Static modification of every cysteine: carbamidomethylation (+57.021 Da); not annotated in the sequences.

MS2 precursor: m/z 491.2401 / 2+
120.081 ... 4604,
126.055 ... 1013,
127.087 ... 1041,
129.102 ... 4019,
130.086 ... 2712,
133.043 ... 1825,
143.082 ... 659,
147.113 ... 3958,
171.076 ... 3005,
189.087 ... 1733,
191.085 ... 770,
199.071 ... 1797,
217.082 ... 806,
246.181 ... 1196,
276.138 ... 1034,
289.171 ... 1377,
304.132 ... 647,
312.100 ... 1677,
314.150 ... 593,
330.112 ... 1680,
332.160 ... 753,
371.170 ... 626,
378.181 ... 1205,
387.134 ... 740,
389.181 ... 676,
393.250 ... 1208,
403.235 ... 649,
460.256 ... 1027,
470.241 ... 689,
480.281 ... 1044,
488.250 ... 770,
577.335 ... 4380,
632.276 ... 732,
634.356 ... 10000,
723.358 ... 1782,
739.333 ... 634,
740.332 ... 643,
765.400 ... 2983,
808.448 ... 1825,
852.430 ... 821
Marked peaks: y(1) at 147.113, y(2) at 246.181, y(3) at 393.250, y(4) at 480.281, y(5) at 577.335, y(5)^2+ at 289.171, y(6) at 634.356, y(7) at 765.400, y(8) at 852.430, b(2) at 217.082, y(1)-H2O at 129.102, y(1)-NH3 at 130.086, b(2)-H2O at 199.071, b(3)-H2O at 330.112, b(4)-H2O at 387.134, a(2) at 189.087, internal PSF-H2O at 314.150, internal PSF at 332.160, internal GPSF at 389.181, Imm-F at 120.081
First choice: ESMGPSFVK
Confidence: 0.99
Close rivals: none in contention
Modifications: none | Molecular formula: C43H68N10O14S | Precursor error: +2.0 ppm | Explained intensity: 68% | Observed mass: 980.466 Da | Order taken from the database: none

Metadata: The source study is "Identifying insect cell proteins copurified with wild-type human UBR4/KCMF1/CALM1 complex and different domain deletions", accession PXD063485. The specimen is from Trichoplusia ni. Experimental condition: strain: High Five cells; material: purified recombinant human UBR4/KCMF1/CALM1 complex with copurified insect proteins; extract: HisTrap affinity and size-exclusion purification. Peptides were generated by digestion with trypsin. MS/MS on Orbitrap Exploris 480, fragmentation by HCD.